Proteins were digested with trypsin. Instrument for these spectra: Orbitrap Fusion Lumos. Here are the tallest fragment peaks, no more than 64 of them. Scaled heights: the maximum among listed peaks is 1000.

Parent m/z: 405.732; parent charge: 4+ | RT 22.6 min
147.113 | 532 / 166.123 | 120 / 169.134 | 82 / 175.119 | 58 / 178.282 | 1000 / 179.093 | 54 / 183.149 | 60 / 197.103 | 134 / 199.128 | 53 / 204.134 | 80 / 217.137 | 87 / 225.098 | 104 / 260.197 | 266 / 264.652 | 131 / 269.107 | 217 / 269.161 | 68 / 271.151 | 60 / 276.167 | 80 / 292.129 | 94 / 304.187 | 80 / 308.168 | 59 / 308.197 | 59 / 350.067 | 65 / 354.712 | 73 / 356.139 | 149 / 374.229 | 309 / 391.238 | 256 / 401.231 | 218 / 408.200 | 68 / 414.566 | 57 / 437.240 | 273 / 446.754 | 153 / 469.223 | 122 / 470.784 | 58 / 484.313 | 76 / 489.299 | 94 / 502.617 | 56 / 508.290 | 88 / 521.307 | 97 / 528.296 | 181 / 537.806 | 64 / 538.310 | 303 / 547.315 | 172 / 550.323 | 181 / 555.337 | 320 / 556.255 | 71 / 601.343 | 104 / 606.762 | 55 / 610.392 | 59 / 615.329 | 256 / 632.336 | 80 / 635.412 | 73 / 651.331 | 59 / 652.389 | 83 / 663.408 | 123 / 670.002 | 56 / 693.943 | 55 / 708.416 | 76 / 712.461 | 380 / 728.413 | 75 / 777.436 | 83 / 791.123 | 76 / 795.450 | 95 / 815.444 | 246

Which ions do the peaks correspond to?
{"y1": 147.113, "y2": 260.197, "y4^2+": 264.652, "b7^3+": 269.161, "y5^2+": 308.168, "internal SHM": 356.139, "y3": 391.238, "parent-18^4+": 401.231, "b8^2+": 446.754, "internal LSHM": 469.223, "y4": 528.296, "b10-18^2+": 537.806, "y5": 615.329, "y6": 728.413, "y7": 815.444}

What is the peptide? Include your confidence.
[Acetyl]-PGNRPLKSLSHMLK
Probability: 0.98